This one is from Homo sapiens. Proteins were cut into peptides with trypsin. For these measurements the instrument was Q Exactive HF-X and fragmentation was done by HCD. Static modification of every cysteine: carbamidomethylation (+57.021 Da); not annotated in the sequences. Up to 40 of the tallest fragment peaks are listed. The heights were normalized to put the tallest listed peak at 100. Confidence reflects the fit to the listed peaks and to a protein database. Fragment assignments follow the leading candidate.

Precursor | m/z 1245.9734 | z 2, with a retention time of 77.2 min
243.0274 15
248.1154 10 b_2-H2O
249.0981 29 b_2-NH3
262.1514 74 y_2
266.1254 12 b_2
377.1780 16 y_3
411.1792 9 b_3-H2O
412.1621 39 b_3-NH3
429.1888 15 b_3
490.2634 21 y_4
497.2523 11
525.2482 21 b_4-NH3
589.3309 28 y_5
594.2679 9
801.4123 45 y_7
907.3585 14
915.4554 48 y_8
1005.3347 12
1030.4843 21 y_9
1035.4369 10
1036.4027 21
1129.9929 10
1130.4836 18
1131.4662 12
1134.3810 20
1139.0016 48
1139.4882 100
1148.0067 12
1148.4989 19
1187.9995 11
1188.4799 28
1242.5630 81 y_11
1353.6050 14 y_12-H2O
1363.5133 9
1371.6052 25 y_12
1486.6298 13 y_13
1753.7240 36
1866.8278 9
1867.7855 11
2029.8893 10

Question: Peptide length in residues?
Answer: 20 residues in total.

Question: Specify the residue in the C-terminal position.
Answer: Arginine, written R.

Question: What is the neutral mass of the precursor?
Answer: The m/z less the proton mass (1.00728), all multiplied by 2, is 2489.932 Da.

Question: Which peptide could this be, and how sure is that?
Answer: QHYLS[Phospho]S[Phospho]EDEPDDNPDVLDSR [near certain, 99%]

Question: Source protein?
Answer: Biorientation of chromosomes in cell division protein 1-like 1 (BOD1L1, Q8NFC6), residues 2775 to 2794.